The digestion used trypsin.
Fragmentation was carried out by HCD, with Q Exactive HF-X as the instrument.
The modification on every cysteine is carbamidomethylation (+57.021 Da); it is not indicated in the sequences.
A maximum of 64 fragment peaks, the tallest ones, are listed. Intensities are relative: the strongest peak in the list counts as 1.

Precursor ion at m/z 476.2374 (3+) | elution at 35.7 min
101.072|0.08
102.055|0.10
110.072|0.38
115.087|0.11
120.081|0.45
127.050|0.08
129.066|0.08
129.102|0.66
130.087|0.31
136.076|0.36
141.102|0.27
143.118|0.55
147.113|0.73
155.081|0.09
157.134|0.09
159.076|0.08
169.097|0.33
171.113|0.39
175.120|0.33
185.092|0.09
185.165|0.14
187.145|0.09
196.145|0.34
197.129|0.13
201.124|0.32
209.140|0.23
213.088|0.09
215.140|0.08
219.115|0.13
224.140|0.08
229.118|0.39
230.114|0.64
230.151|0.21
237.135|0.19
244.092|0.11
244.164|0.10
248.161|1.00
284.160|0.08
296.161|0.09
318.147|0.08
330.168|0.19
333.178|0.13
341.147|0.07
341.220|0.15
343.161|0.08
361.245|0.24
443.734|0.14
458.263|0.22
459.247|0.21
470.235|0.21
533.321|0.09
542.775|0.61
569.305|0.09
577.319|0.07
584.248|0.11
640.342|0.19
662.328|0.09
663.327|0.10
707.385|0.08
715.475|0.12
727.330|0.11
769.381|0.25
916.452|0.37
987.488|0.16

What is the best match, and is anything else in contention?
VAGDPAFEAVHGEK
Conf.: very strong
Next best: none close

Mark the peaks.
147.113 (y1+ +K), 333.178 (y3+ +GE), 470.235 (y4+ +H), 569.305 (y5+ +V), 640.342 (y6+ +A), 769.381 (y7+ +E), 916.452 (y8+ +F), 987.488 (y9+ +A), 542.775 (y10++ +P), 171.113 (b2+ +VA), 343.161 (b4+ +GD), 129.102 (y1-H2O+), 130.087 (y1-NH3+), 143.118 (a2+), 244.092 (internal AGD), 341.147 (internal AGDP), 102.055 (immonium E), 110.072 (immonium H), 120.081 (immonium F)

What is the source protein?
Adenylosuccinate lyase (Adsl, D8LG38), residues 437 to 450.

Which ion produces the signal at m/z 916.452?
The peak at m/z 916.452 comes from y8+, that is, the last 8 residues (FEAVHGEK), charge 1+.

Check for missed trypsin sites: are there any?
Missed sites: 0.